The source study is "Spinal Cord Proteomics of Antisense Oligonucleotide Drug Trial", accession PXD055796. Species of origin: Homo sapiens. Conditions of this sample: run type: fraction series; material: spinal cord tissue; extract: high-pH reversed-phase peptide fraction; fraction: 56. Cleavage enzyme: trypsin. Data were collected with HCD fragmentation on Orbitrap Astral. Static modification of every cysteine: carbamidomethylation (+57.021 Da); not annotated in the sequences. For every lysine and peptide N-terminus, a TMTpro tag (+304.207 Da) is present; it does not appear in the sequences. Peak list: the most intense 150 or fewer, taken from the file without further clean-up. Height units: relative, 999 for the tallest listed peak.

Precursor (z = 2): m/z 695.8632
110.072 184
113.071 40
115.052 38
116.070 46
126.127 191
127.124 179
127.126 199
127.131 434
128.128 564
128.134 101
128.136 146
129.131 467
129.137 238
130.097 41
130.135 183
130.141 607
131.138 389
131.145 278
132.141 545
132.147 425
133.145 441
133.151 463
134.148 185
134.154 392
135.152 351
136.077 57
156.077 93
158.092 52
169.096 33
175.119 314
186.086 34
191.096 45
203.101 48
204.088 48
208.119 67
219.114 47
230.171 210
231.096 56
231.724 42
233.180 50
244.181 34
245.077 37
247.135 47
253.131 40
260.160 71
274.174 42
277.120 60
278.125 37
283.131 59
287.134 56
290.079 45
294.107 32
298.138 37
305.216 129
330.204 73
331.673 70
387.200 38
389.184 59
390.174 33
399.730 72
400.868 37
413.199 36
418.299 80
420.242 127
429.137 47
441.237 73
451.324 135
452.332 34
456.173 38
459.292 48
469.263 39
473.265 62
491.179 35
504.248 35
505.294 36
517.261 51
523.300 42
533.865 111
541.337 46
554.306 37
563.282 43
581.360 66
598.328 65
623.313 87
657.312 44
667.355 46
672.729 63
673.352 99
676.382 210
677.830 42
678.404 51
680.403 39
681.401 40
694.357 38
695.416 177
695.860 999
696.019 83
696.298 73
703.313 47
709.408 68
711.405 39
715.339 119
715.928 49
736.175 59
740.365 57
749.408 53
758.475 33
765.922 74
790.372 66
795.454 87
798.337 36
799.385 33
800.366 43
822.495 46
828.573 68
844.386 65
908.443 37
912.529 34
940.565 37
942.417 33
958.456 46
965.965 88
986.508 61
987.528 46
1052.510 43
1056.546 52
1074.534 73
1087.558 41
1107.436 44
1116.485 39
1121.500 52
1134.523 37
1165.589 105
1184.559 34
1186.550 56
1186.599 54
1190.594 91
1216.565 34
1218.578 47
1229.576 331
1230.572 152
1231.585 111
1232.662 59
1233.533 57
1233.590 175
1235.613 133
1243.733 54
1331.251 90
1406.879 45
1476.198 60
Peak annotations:
175.119,y1 +R
715.339,y5
844.386,y6 +E
418.299,b1 +L
676.382,b3 +EE
986.508,b5 +FY
1087.558,b6 +T
158.092,y1-NH3
287.134,y2-NH3
387.200,y3-H2O
695.860,prec++
136.077,imm Y
305.216,cleaved tag
126.127,reporter ion
127.124,reporter ion
127.126,reporter ion
127.131,reporter ion
128.128,reporter ion
128.134,reporter ion
128.136,reporter ion
129.131,reporter ion
129.137,reporter ion
130.135,reporter ion
130.141,reporter ion
131.138,reporter ion
131.145,reporter ion
132.141,reporter ion
132.147,reporter ion
133.145,reporter ion
133.151,reporter ion
134.148,reporter ion
134.154,reporter ion
135.152,reporter ion
Assignment: LEEFYTER
Estimated confidence: 0.98
PTMs: only the fixed ones
Elemental formula: C57[13C]7H96N12[15N]2O20
Calculated mass: 1389.7101 Da
Share of listed intensity explained: 55%
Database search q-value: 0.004
Protein match: Dedicator of cytokinesis protein 6 (DOCK6, Q96HP0)
Residues: 1786-1793
Neutral mass: 1389.712 Da